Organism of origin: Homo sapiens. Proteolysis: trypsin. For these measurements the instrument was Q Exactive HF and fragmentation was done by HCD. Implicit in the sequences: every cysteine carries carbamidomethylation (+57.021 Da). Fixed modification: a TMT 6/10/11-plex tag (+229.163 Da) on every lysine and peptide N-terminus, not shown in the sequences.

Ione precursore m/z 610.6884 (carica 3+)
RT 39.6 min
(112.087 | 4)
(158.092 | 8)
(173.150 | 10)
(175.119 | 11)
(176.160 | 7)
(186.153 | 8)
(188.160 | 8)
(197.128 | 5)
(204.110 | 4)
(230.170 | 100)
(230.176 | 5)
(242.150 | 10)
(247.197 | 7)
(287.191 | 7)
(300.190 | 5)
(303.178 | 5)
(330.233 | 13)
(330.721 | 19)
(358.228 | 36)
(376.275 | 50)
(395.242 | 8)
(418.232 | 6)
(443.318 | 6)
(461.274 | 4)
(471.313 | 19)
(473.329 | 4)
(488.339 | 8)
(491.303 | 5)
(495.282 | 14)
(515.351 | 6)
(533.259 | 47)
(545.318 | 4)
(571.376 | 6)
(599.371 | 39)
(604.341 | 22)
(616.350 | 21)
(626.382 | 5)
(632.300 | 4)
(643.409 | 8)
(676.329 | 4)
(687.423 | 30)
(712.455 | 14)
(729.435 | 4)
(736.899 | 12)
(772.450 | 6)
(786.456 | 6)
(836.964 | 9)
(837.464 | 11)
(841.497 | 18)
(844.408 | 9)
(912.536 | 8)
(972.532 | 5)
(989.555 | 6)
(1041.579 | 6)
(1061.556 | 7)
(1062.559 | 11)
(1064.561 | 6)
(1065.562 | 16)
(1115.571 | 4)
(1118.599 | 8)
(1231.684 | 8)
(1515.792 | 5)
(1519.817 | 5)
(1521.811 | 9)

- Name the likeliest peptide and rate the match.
    QLQLEAEEQRK: high

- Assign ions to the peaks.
  intact tag 230.170; y1 376.275; b3 599.371; b1 358.228; y8(2+) 616.350; b2 471.313; y3(2+) 330.721; b5 841.497; b4 712.455; y6(2+) 495.282; a1 330.233; internal LQ 242.150; y3-17 643.409; y8 1231.684; y4(2+) 395.242; b6 912.536; y7 1118.599; y2-17 515.351; b7 1041.579; y4-17 772.450; y6 989.555; a2 443.318; a3 571.376; y6-17 972.532; R-17 immonium 112.087

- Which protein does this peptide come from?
  Leucine-rich repeat-containing protein 47 (LRRC47, Q8N1G4), residues 415 to 425.

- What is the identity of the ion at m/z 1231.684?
  m/z 1231.684 is assigned as y8, that is, the last 8 residues (LEAEEQRK), charge 1+.

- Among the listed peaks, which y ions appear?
  y1, y3, y4, y6, y7 and y8.